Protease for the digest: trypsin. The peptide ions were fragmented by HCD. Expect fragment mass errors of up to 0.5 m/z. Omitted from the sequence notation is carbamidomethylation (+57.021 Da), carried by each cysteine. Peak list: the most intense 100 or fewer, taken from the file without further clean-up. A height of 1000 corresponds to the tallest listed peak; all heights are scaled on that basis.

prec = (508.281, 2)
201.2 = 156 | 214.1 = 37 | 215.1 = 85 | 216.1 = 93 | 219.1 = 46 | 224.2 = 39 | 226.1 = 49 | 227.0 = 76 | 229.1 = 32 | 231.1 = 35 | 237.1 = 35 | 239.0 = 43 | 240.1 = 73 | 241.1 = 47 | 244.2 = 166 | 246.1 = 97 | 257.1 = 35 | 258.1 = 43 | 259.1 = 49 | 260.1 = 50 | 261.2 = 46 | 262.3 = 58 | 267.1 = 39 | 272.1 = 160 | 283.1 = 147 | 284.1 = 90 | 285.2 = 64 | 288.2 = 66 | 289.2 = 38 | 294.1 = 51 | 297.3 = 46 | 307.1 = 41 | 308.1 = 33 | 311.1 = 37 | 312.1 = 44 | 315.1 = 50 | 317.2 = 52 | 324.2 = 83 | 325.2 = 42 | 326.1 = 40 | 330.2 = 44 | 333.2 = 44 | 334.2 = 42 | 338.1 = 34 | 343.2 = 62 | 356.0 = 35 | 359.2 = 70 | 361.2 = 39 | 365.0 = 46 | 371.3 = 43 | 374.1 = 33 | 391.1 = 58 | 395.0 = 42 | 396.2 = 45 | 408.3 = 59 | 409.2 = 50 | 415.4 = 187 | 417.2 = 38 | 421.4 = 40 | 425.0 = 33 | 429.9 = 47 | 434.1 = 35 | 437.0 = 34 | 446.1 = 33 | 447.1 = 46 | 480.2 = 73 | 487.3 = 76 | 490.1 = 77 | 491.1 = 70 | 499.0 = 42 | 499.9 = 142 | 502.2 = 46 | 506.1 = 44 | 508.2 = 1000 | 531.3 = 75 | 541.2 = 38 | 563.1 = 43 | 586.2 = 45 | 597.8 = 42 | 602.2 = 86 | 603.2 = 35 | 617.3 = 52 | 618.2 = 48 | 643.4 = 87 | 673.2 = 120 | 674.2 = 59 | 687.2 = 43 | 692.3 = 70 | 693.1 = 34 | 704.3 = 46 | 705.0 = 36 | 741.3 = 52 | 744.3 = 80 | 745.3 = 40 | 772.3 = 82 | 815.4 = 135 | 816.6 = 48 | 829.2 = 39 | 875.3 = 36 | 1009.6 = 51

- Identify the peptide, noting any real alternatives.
  SLAAAAGLDAR - 0.99

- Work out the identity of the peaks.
  201.2 b2, 229.1 y2-NH3, 244.2 a3, 246.1 y2, 272.1 b3, 315.1 a4, 343.2 b4, 361.2 y3, 396.2 b5-H2O, 408.3 y9(2+), 531.3 y5, 602.2 y6, 603.2 y6 iso1, 673.2 y7, 674.2 y7 iso1, 744.3 y8, 745.3 y8 iso1, 815.4 y9

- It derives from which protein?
  Transcription activator GutR (gutR, P39143), residues 456 to 466.

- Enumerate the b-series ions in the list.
  b2, b3 and b4.